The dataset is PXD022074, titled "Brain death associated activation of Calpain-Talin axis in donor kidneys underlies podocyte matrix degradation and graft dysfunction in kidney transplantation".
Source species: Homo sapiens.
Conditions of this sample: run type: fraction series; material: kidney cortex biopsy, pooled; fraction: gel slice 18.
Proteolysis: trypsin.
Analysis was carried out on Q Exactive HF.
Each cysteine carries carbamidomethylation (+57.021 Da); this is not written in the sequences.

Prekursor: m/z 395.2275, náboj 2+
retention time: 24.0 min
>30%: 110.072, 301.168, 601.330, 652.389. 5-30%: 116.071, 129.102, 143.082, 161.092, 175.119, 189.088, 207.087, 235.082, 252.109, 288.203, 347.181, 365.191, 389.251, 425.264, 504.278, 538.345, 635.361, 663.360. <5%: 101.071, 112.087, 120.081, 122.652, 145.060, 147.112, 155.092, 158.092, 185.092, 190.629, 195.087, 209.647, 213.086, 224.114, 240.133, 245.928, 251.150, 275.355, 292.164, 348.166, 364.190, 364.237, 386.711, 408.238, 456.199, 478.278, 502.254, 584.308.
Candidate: HGHGLLR (0.80)
Annotation: 175.119 = y1, 288.203 = y2, 652.389 = y6, 195.087 = b2, 502.254 = b5, 158.092 = y1-NH3, 635.361 = y6-NH3, 386.711 = precursor-NH3^2, 252.109 = int. GHG, 365.191 = int. GHGL, 110.072 = imm. H, 112.087 = imm. R-NH3